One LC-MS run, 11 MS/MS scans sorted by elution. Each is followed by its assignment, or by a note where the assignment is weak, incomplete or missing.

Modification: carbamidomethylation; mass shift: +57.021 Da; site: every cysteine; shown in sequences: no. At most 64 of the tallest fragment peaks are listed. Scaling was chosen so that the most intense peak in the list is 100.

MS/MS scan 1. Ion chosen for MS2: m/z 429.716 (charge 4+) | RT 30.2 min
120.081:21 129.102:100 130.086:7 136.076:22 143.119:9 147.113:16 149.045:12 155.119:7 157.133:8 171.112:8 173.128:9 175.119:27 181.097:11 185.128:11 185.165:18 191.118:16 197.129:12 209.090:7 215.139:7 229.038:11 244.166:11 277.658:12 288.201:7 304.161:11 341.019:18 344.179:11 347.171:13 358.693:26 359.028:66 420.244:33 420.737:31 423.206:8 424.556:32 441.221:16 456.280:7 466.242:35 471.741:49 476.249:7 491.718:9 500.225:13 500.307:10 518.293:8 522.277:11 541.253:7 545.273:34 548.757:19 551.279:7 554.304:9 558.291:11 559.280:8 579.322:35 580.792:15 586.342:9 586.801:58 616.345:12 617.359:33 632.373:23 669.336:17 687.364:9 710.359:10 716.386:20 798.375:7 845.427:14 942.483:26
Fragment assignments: 175.119 -> y1+ +R, 304.161 -> y2+ +E, 441.221 -> y3+ +H, 554.304 -> y4+ +L, 277.658 -> y4++, 669.336 -> y5+ +D, 798.375 -> y6+ +E, 500.225 -> y8++ +SN, 548.757 -> y9++ +P, 456.280 -> b4+, 716.386 -> b6+ +YP, 423.206 -> y3-H2O+, 491.718 -> y8-NH3++, 185.165 -> a2+, 136.076 -> imm(Y)
Sequence: VIKDYPSNEDLHER picked at isotope +1 [secure, 99%]
Modified residues: none | Intensity explained: 18% | Measured neutral mass: 1714.835 Da (M+1 peak)

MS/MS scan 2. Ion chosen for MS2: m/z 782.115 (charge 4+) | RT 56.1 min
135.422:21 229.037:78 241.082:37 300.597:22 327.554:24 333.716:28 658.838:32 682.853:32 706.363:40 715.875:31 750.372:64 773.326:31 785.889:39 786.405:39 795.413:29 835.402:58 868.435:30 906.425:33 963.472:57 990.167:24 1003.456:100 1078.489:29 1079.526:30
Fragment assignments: 706.363 -> y6+, 835.402 -> y7+ +E, 906.425 -> y8+ +A, 963.472 -> y9+ +G, 1078.489 -> y10+ +D, 658.838 -> b12++, 715.875 -> b14++ +GG, 750.372 -> b15-H2O++, 785.889 -> b16-H2O++
Sequence: IHTLLHSMPSAQGGSAAEEEDGAEEESTLK picked at isotope +1 [uncertain, 60%]
Measured neutral mass: 3124.431 Da (M+1 peak)

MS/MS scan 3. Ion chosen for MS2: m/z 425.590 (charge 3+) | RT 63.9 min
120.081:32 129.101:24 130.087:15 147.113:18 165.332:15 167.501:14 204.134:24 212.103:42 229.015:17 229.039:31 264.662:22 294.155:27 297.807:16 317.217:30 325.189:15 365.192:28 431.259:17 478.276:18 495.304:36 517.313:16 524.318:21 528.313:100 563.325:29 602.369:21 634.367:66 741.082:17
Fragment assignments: 147.113 -> y1+ +K, 204.134 -> y2+ +G, 317.217 -> y3+ +L, 431.259 -> y4+ +N, 528.313 -> y5+ +P, 264.662 -> y5++, 524.318 -> y9++, 602.369 -> y11++ +GV, 365.192 -> b4+, 478.276 -> b5+ +I, 634.367 -> b6+ +K[Formyl], 129.101 -> y1-H2O+, 130.087 -> y1-NH3+, 212.103 -> int(PN), 294.155 -> int(GVH), 325.189 -> int(LPN)
Sequence: AGVHIK[Formyl]LPNLGK [probable, 90%]
Modified residues: formylation on K6 | Intensity explained: 69% | Measured neutral mass: 1273.748 Da

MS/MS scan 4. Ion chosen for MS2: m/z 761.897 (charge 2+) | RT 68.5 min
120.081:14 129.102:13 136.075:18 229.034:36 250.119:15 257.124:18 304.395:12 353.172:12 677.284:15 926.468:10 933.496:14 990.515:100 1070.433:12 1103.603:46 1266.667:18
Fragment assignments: 933.496 -> y8+, 990.515 -> y9+ +G, 1103.603 -> y10+ +L, 1266.667 -> y11+ +Y, 257.124 -> b3+ +AAN, 136.075 -> imm(Y)
Sequence: AANYLGSTQLLSER [probable, 90%]
Modified residues: none | Intensity explained: 60% | Measured neutral mass: 1521.779 Da

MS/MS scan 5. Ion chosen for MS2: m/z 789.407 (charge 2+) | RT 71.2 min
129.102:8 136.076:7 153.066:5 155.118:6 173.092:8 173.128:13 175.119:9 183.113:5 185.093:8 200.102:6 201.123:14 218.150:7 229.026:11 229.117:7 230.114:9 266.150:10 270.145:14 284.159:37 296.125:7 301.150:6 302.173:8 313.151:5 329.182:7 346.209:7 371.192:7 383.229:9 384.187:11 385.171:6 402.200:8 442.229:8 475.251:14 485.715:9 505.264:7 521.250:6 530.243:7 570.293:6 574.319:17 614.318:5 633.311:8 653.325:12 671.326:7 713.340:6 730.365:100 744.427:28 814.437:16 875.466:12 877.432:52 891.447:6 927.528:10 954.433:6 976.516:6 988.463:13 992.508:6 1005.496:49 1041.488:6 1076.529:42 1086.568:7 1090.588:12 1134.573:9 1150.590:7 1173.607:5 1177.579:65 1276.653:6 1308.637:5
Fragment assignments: 175.119 -> y1+ +R, 505.264 -> y4+ +CGL, 633.311 -> y6+ +GA, 730.365 -> y7+ +P, 877.432 -> y8+ +F, 1005.496 -> y9+ +Q, 1076.529 -> y10+ +A, 1177.579 -> y11+ +T, 1276.653 -> y12+ +V, 201.123 -> b2+ +LS, 302.173 -> b3+ +T, 713.340 -> y7-NH3+, 988.463 -> y9-NH3+, 183.113 -> b2-H2O+, 284.159 -> b3-H2O+, 383.229 -> b4-H2O+, 173.128 -> a2+, 173.092 -> int(TA), 200.102 -> int(AQ), 301.150 -> int(TAQ)
Sequence: LSTVTAQFPGACGLR [secure, 99%]
Modified residues: only the fixed ones | Intensity explained: 55% | Measured neutral mass: 1576.799 Da

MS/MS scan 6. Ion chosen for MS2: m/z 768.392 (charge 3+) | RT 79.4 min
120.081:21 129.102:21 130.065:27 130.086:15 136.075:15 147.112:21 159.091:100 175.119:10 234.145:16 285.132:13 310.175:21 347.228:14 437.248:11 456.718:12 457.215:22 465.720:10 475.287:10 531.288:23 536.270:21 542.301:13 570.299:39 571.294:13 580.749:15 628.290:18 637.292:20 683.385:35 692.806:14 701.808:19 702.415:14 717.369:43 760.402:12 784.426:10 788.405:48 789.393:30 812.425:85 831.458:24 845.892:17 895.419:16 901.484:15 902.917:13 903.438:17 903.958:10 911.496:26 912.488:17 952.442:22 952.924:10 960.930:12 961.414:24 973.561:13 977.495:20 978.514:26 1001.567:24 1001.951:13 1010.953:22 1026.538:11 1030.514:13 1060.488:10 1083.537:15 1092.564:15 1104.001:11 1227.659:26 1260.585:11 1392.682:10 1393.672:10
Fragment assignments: 147.112 -> y1+ +K, 234.145 -> y2+ +S, 347.228 -> y3+ +L, 475.287 -> y4+ +Q, 702.415 -> y6+ +NI, 831.458 -> y7+ +E, 978.514 -> y8+ +F, 1092.564 -> y9+ +N, 1392.682 -> y12+ +N[Deamidated]GQ, 457.215 -> b4+, 570.299 -> b5+ +I, 683.385 -> b6+ +L, 812.425 -> b7+ +E, 911.496 -> b8+ +V, 1083.537 -> b10+ +N[Deamidated]G, 129.102 -> y1-H2O+, 130.086 -> y1-NH3+, 542.301 -> a5+, 784.426 -> a7+, 120.081 -> imm(F)
Sequence: RGDQILEVN[Deamidated]GQNFENIQLSK [secure, 99%]
Modified residues: deamidation on N9 | Intensity explained: 35% | Measured neutral mass: 2302.154 Da

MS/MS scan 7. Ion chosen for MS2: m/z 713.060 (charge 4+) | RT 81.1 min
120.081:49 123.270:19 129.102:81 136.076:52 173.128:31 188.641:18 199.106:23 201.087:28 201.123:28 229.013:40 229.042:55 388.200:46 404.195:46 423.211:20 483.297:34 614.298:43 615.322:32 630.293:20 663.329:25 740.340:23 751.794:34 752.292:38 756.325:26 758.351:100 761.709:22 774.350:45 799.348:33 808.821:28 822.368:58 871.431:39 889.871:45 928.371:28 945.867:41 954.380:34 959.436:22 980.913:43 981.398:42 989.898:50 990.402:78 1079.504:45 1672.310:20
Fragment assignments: 751.794 -> y13++, 889.871 -> y15++ +YL, 954.380 -> y16++ +E, 989.898 -> y17++ +A, 388.200 -> b4+, 614.298 -> b6+ +PE, 758.351 -> b8+ +SG, 871.431 -> b9+ +L, 945.867 -> y16-NH3++, 980.913 -> y17-H2O++, 981.398 -> y17-NH3++, 740.340 -> b8-H2O+, 201.087 -> int(AE), 120.081 -> imm(F), 136.076 -> imm(Y), 752.292 -> y13++ 13C, 990.402 -> y17++ 13C
Sequence: KMGAPESGLAEYLFDKHTLGDSDNES plus a calcium ion in place of two protons (+37.947 Da), site not determined [uncertain, 40%]
Measured neutral mass: 2848.211 Da

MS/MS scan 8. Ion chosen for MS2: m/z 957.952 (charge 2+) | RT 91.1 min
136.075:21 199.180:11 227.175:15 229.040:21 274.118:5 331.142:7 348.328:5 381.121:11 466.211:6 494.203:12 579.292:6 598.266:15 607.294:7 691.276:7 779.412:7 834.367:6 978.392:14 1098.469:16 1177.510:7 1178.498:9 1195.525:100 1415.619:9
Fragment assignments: 1098.469 -> y9+, 1195.525 -> y10+ +P, 598.266 -> y10++, 1415.619 -> y12+ +GY, 227.175 -> b2+ +IL, 1177.510 -> y10-H2O+, 1178.498 -> y10-NH3+, 199.180 -> a2+, 331.142 -> int(LCG), 381.121 -> int(CGY), 494.203 -> int(LCGY), 136.075 -> imm(Y)
Sequence: ILLCGYPPFYDENDAK [probable, 90%]
Modified residues: only the fixed ones | Intensity explained: 73% | Measured neutral mass: 1913.889 Da

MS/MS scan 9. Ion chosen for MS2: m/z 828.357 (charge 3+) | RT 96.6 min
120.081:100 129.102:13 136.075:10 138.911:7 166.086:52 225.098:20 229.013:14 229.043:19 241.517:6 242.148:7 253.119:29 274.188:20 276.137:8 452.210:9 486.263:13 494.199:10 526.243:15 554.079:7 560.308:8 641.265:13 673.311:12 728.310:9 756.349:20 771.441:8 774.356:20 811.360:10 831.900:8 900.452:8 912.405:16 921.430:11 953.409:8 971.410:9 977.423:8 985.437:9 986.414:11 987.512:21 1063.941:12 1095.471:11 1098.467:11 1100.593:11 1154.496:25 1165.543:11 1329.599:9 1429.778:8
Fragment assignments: 166.086 -> y1+ +F, 253.119 -> y2+ +S, 1154.496 -> y11+, 225.098 -> b2+ +HS, 526.243 -> b5+ +GPF, 673.311 -> b6+ +F, 774.356 -> b7+ +T, 921.430 -> b8+ +F, 1095.471 -> b10+ +SS, 1329.599 -> b12+ +SF, 985.437 -> b18++, 756.349 -> b7-H2O+, 452.210 -> b8-H2O++, 494.199 -> int(PGHSD), 641.265 -> int(PGHSDF), 120.081 -> imm(F)
Sequence: HSGPFFTFSSSFPGHSDFSSSSF [probable, 90%]
Modified residues: none | Intensity explained: 55% | Measured neutral mass: 2482.049 Da

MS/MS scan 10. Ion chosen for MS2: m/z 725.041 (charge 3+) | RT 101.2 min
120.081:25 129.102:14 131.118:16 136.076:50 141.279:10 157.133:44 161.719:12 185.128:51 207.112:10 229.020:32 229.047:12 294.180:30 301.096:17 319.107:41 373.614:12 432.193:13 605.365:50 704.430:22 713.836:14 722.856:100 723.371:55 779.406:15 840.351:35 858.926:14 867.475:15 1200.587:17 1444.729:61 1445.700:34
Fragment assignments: 294.180 -> y2+ +FK, 605.365 -> y5+ +PTL, 704.430 -> y6+ +V, 1200.587 -> y10+, 722.856 -> y12++ +PF, 779.406 -> y13++ +L, 185.128 -> b2+ +AL, 129.102 -> y1-H2O+, 157.133 -> a2+, 301.096 -> int(CGT-H2O), 319.107 -> int(CGT), 432.193 -> int(LCGT), 120.081 -> imm(F)
Sequence: ALLCGTLPFDDEHVPTLFK [probable, 90%]
Modified residues: only the fixed ones | Intensity explained: 54% | Measured neutral mass: 2172.101 Da

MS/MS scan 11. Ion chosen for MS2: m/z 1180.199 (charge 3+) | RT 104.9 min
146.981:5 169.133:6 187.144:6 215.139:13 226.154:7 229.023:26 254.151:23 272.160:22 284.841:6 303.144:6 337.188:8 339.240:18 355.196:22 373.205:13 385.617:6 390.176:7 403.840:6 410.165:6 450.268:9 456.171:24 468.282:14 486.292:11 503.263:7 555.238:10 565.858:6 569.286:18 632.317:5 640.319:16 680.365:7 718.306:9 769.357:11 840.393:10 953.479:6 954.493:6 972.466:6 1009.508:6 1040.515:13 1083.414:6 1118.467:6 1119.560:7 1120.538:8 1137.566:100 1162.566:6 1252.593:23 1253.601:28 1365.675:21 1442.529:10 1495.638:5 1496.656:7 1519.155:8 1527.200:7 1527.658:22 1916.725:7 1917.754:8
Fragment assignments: 303.144 -> y2+ +HF, 390.176 -> y3+ +S, 503.263 -> y4+ +L, 640.319 -> y5+ +H, 769.357 -> y6+ +E, 840.393 -> y7+ +A, 953.479 -> y8+ +L, 1137.566 -> y10+ +PS, 569.286 -> y10++, 1252.593 -> y11+ +D, 1365.675 -> y12+ +L, 272.160 -> b3+ +LGT, 486.292 -> b5+ +IT, 1040.515 -> b11+, 1119.560 -> y10-H2O+, 254.151 -> b3-H2O+, 468.282 -> b5-H2O+, 680.365 -> b7-H2O+, 187.144 -> int(TI-CO), 215.139 -> int(TI), 373.205 -> int(GTIT), 456.171 -> int(PDGAD), 555.238 -> int(PDGADV), 1253.601 -> y11+ 13C
Sequence: LGTITPDGADVYSYDEDDM[Oxidation]VLDPSLAEHLSHF [favoured, 80%] or LGTITP[Oxidation]DGADVYSYDEDDMVLDPSLAEHLSHF [outside chance, 10%]
Measured neutral mass: 3537.575 Da

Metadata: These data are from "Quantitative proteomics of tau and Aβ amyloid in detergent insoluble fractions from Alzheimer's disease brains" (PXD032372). Organism(s): Homo sapiens. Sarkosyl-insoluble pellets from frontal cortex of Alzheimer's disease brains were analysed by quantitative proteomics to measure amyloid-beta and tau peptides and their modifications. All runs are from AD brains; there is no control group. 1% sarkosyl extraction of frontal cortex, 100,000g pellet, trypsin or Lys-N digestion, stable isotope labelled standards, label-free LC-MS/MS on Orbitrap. Sample details: material: frontal cortex; clinical group: Alzheimer's disease. Cleaved with trypsin. The mass spectrometer used was Orbitrap Eclipse, with HCD as the fragmentation method.